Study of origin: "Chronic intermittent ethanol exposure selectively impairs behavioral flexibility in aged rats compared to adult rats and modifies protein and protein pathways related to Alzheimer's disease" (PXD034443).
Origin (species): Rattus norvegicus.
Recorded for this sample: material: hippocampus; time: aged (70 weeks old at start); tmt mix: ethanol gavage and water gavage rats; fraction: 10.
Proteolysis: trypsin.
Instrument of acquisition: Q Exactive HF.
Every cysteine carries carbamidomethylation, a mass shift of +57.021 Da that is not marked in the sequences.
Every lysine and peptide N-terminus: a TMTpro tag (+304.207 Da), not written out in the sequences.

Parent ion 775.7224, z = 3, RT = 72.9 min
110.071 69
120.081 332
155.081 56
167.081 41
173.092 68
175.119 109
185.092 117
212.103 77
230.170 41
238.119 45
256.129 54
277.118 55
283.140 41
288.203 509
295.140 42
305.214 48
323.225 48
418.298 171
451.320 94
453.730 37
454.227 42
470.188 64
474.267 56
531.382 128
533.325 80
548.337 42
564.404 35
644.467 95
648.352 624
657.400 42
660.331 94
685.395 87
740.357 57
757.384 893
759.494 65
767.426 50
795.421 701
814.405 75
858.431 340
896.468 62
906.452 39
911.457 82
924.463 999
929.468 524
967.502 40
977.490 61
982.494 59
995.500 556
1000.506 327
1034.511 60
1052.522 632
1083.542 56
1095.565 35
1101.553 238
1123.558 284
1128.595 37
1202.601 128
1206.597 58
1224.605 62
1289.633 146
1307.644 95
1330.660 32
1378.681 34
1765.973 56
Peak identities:
m/z 175.119: y1 +R
m/z 288.203: y2 +L
m/z 474.267: y4 +AD
m/z 660.331: y6 +GE
m/z 757.384: y7 +P
m/z 858.431: y8 +T
m/z 929.468: y9 +A
m/z 1000.506: y10 +A
m/z 1101.553: y11 +T
m/z 1202.601: y12 +T
m/z 1330.660: y14 +GA
m/z 418.298: b1 +L
m/z 533.325: b2 +D
m/z 648.352: b3 +D
m/z 795.421: b4 +F
m/z 924.463: b5 +E
m/z 995.500: b6 +A
m/z 1052.522: b7 +G
m/z 1123.558: b8 +A
m/z 1224.605: b9 +T
m/z 740.357: y7-NH3
m/z 911.457: y9-H2O
m/z 982.494: y10-H2O
m/z 1083.542: y11-H2O
m/z 906.452: b5-H2O
m/z 977.490: b6-H2O
m/z 1034.511: b7-H2O
m/z 1206.597: b9-H2O
m/z 1307.644: b10-H2O
m/z 1378.681: b11-H2O
m/z 767.426: a4
m/z 896.468: a5
m/z 967.502: a6
m/z 1095.565: a8
m/z 155.081: PG internal
m/z 173.092: AT internal
m/z 238.119: TPG-H2O internal
m/z 256.129: TPG internal
m/z 277.118: FE internal
m/z 470.188: PGEAD internal
m/z 120.081: immonium F
m/z 305.214: intact tag
Proposed peptide: LDDFEAGATTAATPGEADLR
Assignment confidence: very high, 99%
Competing matches: none found
PTMs: only the fixed ones; Molecular formula: C93[13C]7H158N24[15N]2O37; Error: -0.1 ppm; Matched intensity: 86%; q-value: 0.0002; Protein: FAS-associated death domain protein (Fadd, Q8R2E7); Residues: 79-98; Species: Rattus norvegicus; Stretches of unproven order: G15-E16, A17-D18